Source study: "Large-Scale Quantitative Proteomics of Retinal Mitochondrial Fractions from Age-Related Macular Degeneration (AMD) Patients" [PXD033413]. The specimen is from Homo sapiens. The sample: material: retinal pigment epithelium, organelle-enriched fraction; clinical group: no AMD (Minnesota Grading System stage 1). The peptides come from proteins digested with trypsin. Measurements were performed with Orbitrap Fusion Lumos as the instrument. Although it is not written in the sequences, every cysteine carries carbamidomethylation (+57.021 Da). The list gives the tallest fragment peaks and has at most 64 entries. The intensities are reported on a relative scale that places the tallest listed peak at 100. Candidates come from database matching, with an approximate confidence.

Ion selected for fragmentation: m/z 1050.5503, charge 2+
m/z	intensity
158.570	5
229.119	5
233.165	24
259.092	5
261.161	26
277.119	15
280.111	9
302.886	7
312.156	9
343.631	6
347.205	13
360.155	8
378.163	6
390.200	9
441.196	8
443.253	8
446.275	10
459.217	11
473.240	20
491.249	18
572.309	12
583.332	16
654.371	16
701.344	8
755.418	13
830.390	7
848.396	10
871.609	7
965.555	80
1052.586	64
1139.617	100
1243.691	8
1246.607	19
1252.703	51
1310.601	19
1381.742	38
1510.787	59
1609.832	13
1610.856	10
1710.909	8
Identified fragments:
347.205 → y3
446.275 → y4
583.332 → y5
654.371 → y6
755.418 → y7
965.555 → y9
1052.586 → y10
1139.617 → y11
1252.703 → y12
1381.742 → y13
1510.787 → y14
1710.909 → y16
261.161 → b2
390.200 → b3
491.249 → b4
848.396 → b7
473.240 → b4-H2O
572.309 → b5-H2O
701.344 → b6-H2O
830.390 → b7-H2O
233.165 → a2
229.119 → int(VE)
259.092 → int(EE)
277.119 → int(FE)
Best hit: LFETVEELSSPLTAHVTGR(me) (prob. 85%)
PTMs: methylation on R19
Calculated monoisotopic mass: 2099.0899 Da
Precursor mass error: -1.8 ppm
Bond coverage: 14 of 18
Source protein: Retinoid isomerohydrolase (RPE65, Q16518)
Protein's organism: Homo sapiens
Order not shown by the fragments: L1-F2, P11-L12, T17-R19